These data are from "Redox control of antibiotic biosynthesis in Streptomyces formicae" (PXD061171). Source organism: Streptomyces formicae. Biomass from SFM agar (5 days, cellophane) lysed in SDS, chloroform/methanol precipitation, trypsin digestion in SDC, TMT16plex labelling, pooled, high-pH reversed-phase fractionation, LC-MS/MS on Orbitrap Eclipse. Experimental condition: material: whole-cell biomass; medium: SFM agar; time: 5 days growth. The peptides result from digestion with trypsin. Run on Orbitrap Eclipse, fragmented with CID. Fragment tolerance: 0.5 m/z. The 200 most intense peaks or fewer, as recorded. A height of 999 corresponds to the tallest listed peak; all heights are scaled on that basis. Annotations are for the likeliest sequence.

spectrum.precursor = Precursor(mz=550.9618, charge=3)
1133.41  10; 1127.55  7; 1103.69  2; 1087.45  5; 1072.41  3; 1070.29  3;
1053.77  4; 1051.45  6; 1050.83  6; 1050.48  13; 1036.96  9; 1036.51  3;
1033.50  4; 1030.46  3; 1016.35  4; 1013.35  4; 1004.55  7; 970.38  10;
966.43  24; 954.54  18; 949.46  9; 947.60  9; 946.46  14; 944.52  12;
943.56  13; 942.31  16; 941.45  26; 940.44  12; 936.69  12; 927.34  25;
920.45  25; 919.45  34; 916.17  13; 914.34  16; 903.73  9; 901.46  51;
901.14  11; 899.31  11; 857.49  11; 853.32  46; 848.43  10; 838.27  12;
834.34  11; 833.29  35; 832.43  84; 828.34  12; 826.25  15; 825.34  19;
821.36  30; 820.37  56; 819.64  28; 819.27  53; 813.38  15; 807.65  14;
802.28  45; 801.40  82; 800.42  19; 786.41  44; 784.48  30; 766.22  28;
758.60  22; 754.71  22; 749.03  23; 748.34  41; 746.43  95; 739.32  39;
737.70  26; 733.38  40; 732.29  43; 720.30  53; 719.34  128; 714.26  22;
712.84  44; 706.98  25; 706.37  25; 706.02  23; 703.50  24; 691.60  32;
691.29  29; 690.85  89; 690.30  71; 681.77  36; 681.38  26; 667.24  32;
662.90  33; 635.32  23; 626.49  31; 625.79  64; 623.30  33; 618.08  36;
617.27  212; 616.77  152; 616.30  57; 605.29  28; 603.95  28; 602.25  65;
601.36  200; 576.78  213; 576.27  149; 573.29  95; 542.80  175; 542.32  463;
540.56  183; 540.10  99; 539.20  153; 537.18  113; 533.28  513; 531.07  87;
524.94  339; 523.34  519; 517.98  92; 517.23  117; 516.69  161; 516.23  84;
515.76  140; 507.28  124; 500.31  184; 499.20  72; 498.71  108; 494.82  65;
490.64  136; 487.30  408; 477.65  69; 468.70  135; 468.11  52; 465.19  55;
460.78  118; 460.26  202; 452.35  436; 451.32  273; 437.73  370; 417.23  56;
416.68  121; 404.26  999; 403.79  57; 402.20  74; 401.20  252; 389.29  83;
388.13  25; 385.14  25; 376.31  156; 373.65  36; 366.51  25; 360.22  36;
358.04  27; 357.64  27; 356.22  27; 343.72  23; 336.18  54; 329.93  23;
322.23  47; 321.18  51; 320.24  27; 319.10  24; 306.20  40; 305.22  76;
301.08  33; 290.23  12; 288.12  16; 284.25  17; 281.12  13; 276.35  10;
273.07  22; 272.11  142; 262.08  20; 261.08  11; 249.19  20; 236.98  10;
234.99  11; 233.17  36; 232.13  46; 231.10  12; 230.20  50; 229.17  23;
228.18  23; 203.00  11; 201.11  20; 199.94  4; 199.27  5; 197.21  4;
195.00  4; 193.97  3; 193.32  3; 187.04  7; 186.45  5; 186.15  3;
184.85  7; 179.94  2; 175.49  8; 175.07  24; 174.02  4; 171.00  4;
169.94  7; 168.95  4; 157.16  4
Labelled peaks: 175.07 -> y1+; 272.11 -> y2+; 401.20 -> y3+; 500.31 -> y4+; 601.36 -> y5+; 376.31 -> b1+; 719.34 -> b4+; 832.43 -> b5+; 919.45 -> b6+; 460.26 -> b6++; 576.78 -> b8++; 690.85 -> b10++; 801.40 -> y7-H2O+; 451.32 -> b6-H2O++; 402.20 -> y3+ isotope; 602.25 -> y5+ isotope; 720.30 -> b4+ isotope; 802.28 -> y7-H2O+ isotope; 833.29 -> b5+ isotope; 920.45 -> b6+ isotope
Hits:
  [TMTpro]-AIDDISMTVEPR: 90%
Molecular formula: C64[13C]7H120N16[15N]2O24S; Calculated monoisotopic mass: 1649.8619 Da; Mass error: +1.0 ppm; Backbone bonds with an ion: 9 of 11; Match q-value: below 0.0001; Protein match: Phosphate transport ATP-binding protein PstB (KY5_3812, A0A291QAK4); Organism: Streptomyces formicae; Precursor neutral mass: 1649.864 Da